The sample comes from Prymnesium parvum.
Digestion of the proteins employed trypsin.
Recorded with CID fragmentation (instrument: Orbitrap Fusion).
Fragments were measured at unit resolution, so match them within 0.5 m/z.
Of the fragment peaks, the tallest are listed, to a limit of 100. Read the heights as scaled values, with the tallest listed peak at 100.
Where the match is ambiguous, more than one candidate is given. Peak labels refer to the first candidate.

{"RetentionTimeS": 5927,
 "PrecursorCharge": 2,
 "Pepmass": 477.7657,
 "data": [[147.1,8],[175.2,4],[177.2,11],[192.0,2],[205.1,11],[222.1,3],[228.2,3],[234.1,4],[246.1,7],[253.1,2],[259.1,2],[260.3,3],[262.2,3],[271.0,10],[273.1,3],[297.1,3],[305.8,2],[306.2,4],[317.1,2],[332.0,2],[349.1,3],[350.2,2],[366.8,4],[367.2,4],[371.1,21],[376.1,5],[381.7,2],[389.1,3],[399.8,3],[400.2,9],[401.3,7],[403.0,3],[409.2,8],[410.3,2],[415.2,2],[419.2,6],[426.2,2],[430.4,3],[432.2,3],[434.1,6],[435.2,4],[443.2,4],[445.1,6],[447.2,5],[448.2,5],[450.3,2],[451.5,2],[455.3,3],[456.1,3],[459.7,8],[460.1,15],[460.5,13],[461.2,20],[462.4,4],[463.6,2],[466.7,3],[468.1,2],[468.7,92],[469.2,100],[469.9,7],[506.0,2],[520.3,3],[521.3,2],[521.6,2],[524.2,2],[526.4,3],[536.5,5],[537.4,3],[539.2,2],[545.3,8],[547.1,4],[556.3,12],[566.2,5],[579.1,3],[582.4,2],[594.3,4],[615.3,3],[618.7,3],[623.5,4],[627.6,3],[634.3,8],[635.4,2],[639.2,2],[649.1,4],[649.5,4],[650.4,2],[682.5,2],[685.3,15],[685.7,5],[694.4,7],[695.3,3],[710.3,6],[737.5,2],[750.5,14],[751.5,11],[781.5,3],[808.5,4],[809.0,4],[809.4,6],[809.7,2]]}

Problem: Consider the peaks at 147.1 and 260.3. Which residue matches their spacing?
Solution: They sit 113.2 apart, and that matches leucine or isoleucine (L/I) (residue mass 113.1).

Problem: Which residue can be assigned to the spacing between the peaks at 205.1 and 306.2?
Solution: The spacing of 101.1 matches threonine (T), whose residue mass is 101.0.

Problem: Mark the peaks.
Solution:
- 469.2: p-H2O(2+)
- 750.5: y6
- 205.1: b2
- 177.2: a2
- 147.1: y1
- 419.2: b4
- 566.2: b5
- 306.2: b3
- 649.5: y5
- 260.3: y2
- 650.4: y5 M+1

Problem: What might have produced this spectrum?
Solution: {"GFTIFELK": "99%"}

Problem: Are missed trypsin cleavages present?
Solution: The peptide contains none.

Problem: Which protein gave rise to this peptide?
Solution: U-box domain-containing protein (AB1Y20_000925, A0AB34K825), residues 100 to 107.

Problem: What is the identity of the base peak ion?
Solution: The peak at m/z 469.2 belongs to p-H2O(2+), i.e. the whole peptide after loss of water.